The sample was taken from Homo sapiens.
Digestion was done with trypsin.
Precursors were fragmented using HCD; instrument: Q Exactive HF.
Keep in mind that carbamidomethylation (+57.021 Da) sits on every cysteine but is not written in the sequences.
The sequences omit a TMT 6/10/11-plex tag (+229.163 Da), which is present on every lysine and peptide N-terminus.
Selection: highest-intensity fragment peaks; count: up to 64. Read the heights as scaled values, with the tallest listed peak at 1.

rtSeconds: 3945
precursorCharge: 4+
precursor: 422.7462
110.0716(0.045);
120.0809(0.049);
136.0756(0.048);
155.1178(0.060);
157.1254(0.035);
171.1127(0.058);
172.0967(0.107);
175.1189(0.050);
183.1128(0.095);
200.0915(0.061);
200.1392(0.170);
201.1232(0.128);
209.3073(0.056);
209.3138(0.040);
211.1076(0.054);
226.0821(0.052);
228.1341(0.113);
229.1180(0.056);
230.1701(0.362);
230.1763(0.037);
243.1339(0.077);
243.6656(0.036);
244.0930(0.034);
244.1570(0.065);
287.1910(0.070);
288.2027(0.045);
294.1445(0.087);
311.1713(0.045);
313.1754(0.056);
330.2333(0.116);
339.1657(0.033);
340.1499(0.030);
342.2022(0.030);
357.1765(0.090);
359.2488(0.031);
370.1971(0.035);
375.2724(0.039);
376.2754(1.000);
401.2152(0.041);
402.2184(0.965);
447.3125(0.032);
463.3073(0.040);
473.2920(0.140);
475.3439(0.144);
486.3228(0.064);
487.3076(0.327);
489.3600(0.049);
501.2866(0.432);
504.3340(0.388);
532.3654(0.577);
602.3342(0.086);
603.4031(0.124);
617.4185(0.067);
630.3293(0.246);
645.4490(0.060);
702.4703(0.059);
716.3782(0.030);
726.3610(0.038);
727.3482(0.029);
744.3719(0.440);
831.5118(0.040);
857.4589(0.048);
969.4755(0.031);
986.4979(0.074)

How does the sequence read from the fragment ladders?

The precursor m/z of 422.7462 at charge 4+ translates to a neutral mass of 1686.956 Da.

Stepping through the y ions from the C-terminus, beginning from water plus a proton (19.018):
y1 376.2754: +357.2576 = K(+229.16)
y2 504.3340: +128.0586 = Q
y3 603.4031: +99.0691 = V
y4 702.4703: +99.0672 = V
y5 831.5118: +129.0415 = E
The whole peptide (MH+) lies 856.45 above the last y ion, matching a stretch that the mass alone does not identify

The b-ion series, read from the N-terminus, with a start of 1.007 (one proton):
b1 287.1910: +286.1837 = G with the terminal +229.16
b2 402.2184: +115.0274 = D
b3 501.2866: +99.0682 = V
b4 630.3293: +129.0427 = E
b5 744.3719: +114.0426 = N
b6 857.4589: +113.0870 = L/I
b7 986.4979: +129.0390 = E

The peptide that matches is GDVENIEVVQK, with a calculated mass of 1686.956 Da. These steps cannot tell L from I.

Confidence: 0.99
Ion assignments: NI-CO internal 200.1392; VE-CO internal 201.1232; VE-H2O internal 211.1076; EN-H2O internal 226.0821; NI internal 228.1341; VE internal 229.1180; tag ion 230.1701; IE internal 243.1339; EN internal 244.0930; y2-NH3^2+ 244.1570; b1 287.1910; ENI-H2O internal 339.1657; IEV internal 342.2022; ENI internal 357.1765; y1-NH3 359.2488; y1 376.2754; b2 402.2184; a3 473.2920; y2-H2O 486.3228; y2-NH3 487.3076; b3 501.2866; y2 504.3340; a4 602.3342; y3 603.4031; b4 630.3293; y4 702.4703; a5 716.3782; b5-H2O 726.3610; b5-NH3 727.3482; b5 744.3719; y5 831.5118; b6 857.4589; b7-NH3 969.4755; b7 986.4979